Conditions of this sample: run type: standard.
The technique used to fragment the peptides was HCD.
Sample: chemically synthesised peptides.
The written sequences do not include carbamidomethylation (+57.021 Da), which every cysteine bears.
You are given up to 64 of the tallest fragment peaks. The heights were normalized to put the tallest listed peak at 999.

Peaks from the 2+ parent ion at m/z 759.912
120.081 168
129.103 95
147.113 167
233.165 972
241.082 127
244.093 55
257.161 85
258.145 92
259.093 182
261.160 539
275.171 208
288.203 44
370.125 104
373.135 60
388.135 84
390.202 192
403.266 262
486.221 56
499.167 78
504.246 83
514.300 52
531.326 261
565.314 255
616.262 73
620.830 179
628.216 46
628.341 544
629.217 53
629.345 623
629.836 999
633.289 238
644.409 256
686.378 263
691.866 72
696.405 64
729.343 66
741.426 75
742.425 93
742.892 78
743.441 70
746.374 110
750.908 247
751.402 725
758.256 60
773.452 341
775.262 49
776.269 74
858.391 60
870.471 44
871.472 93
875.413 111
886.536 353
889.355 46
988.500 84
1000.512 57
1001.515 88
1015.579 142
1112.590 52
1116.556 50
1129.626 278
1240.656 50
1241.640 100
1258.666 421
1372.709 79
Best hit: FIENELEIQKQK [0.99]
Modified residues: none | Molecular formula: C68H111N17O22 | Monoisotopic mass: 1517.8090 Da | Matched intensity: 76% | Cleavages seen: 11 of 11 | Precursor neutral mass: 1517.809 Da
Ions assigned:
* 120.081 = F immonium
* 129.103 = y1-H2O
* 147.113 = y1
* 233.165 = a2
* 244.093 = int(EN)
* 257.161 = y2-H2O
* 258.145 = y2-NH3
* 261.160 = b2
* 275.171 = y2
* 373.135 = int(ENE)
* 390.202 = b3
* 403.266 = y3
* 486.221 = int(IENE)
* 504.246 = b4
* 514.300 = y4-NH3
* 531.326 = y4
* 565.314 = y9(2+)
* 616.262 = b5-NH3
* 620.830 = y10-H2O(2+)
* 629.836 = y10(2+)
* 633.289 = b5
* 644.409 = y5
* 686.378 = y11(2+)
* 729.343 = b6-NH3
* 746.374 = b6
* 750.908 = p-H2O(2+)
* 751.402 = p-NH3(2+)
* 773.452 = y6
* 858.391 = b7-NH3
* 875.413 = b7
* 886.536 = y7
* 988.500 = b8
* 1015.579 = y8
* 1112.590 = y9-NH3
* 1116.556 = b9
* 1129.626 = y9
* 1240.656 = y10-H2O
* 1241.640 = y10-NH3
* 1258.666 = y10
* 1372.709 = b11